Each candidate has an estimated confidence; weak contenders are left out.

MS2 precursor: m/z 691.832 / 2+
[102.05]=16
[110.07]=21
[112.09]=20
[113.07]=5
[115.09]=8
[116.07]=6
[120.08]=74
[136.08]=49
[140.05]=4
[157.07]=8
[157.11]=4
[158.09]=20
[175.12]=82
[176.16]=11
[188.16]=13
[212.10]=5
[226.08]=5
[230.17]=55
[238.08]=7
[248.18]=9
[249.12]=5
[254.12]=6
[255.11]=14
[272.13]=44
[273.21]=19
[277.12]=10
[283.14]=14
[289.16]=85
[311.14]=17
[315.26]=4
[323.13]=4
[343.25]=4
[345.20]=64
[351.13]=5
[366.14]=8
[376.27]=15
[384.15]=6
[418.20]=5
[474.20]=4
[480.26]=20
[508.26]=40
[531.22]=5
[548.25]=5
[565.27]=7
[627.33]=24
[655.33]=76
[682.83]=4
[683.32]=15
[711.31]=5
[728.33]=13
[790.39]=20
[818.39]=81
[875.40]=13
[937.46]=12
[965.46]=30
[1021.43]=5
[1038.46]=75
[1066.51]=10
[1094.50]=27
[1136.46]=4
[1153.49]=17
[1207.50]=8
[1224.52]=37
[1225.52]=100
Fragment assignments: 102.05 = imm(E) | 112.09 = imm(R-NH3) | 120.08 = imm(F) | 136.08 = imm(Y) | 157.11 = y1-H2O | 158.09 = y1-NH3 | 175.12 = y1 | 230.17 = cleaved tag | 249.12 = internal FE-CO | 272.13 = y2-NH3 | 277.12 = internal FE | 283.14 = y4++ | 289.16 = y2 | 311.14 = internal YF | 345.20 = b1 | 418.20 = y3 | 474.20 = internal YFY | 480.26 = a2 | 508.26 = b2 | 548.25 = y4-NH3 | 565.27 = y4 | 627.33 = a3 | 655.33 = b3 | 682.83 = prec-H2O++ | 683.32 = prec-NH3++ | 711.31 = y5-NH3 | 728.33 = y5 | 790.39 = a4 | 818.39 = b4 | 875.40 = y6 | 937.46 = a5 | 965.46 = b5 | 1021.43 = y7-NH3 | 1038.46 = y7 | 1066.51 = a6 | 1094.50 = b6
Best candidate: [TMT6plex]-DYFYFENR
Chance of being right: 0.99
Mods: a TMT 6/10/11-plex tag on the N-terminus | Molecular formula: C63[13C]4H88N13[15N]O18 | Intensity explained: 75% | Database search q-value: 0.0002 | Source protein: Sodium channel protein (I6NQG1) | Precursor neutral mass: 1381.649 Da | Residues the ladder does not order: none

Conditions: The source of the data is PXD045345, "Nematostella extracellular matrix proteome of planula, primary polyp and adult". Sample: Nematostella vectensis. Recorded for this sample: material: decellularized mesoglea (extracellular matrix). The digesting enzyme was trypsin. Data acquired on Q Exactive.